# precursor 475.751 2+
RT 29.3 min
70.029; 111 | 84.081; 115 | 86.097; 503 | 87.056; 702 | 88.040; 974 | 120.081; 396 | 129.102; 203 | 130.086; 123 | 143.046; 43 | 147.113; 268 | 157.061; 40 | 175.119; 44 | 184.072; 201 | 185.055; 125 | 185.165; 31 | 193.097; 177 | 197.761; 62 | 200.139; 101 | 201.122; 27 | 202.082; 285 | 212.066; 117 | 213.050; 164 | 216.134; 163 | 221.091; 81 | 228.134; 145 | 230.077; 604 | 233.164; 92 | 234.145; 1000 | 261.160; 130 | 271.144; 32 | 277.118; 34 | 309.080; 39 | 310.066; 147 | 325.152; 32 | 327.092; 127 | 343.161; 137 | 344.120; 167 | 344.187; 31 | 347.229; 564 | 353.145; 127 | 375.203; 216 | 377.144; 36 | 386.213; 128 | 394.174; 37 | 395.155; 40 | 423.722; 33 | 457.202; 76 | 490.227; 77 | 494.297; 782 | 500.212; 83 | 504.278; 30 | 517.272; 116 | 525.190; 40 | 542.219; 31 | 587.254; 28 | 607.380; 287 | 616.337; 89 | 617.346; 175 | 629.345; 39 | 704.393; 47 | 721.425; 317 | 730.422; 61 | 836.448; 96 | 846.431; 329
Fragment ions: 147.113: y1 | 234.145: y2 | 347.229: y3 | 494.297: y4 | 607.380: y5 | 721.425: y6 | 836.448: y7 | 230.077: b2 | 344.120: b3 | 457.202: b4 | 129.102: y1-H2O | 130.086: y1-NH3 | 216.134: y2-H2O | 704.393: y6-NH3 | 212.066: b2-H2O | 213.050: b2-NH3 | 327.092: b3-NH3 | 87.056: a1 | 202.082: a2 | 200.139: int(NI-CO) | 201.122: int(IS) | 228.134: int(NI) | 233.164: int(IF-CO) | 261.160: int(IF) | 343.161: int(DNI) | 375.203: int(NIF) | 490.227: int(DNIF) | 84.081: immonium K-NH3 | 86.097: immonium L/I | 88.040: immonium D | 120.081: immonium F
Peptide: NDNIFISK (prob. 0.99)
Mods: none; Molecular formula: C42H67N11O14; Bond coverage: 7 of 7; Protein: Rab GDP dissociation inhibitor (SMACR_01701, A0A8S9A132); Protein positions: 417-424; Taxon: Sordaria macrospora; Neutral mass: 949.487 Da; Residues the ladder does not order: none

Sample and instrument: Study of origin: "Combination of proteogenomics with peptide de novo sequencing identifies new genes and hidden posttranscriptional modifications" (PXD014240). Origin (species): Sordaria macrospora. Sample conditions: strain: R19027 (wild type); genotype: wild type; genome: PRJNA391581; material: mycelium; time: 7 days; medium: BMM liquid medium; method: trypsin digestion, pH 8. Digestion enzyme: trypsin.